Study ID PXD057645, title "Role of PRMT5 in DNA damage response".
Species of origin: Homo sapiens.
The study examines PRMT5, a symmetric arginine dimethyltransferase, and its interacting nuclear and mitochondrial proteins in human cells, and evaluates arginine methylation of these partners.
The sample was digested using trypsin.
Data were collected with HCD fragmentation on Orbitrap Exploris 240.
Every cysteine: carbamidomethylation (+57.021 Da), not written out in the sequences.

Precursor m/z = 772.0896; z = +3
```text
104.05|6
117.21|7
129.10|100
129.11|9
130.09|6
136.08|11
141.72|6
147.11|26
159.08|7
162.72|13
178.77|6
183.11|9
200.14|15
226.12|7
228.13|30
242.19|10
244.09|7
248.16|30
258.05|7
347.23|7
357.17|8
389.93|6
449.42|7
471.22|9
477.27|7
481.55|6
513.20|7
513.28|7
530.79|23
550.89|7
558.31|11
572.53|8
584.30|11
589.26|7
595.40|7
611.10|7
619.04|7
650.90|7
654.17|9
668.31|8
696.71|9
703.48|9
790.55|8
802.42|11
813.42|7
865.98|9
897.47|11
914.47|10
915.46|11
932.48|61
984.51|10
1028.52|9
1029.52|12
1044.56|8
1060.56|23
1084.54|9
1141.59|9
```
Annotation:
* 129.10 = y1-H2O+
* 932.48 = y10+
* 248.16 = y2+
* 228.13 = b2+
* 147.11 = y1+
* 1060.56 = y11+
* 530.79 = y11++
* 200.14 = a2+
* 897.47 = b8+
* 915.46 = y10-NH3+
* 584.30 = b5+
* 984.51 = b19++
* 914.47 = y10-H2O+
* 242.19 = internal-IK
* 1141.59 = b10+
* 471.22 = b4+
* 1028.52 = b9+
* 865.98 = y17++
* 357.17 = b3+
* 347.23 = y3+
* 244.09 = internal-NE
* 130.09 = y1-NH3+
* 104.05 = imm. M
ID: LNENIKNAMLIKGGNANATVTK [0.99]
Share of listed intensity explained: 62% | Bond coverage: 12 of 21 | Source protein: Ribosome production factor 2 homolog (RPF2, Q9H7B2) | Species: Homo sapiens | Neutral mass: 2313.247 Da | Order not shown by the fragments: L1-N2, K6-A8, G13-T19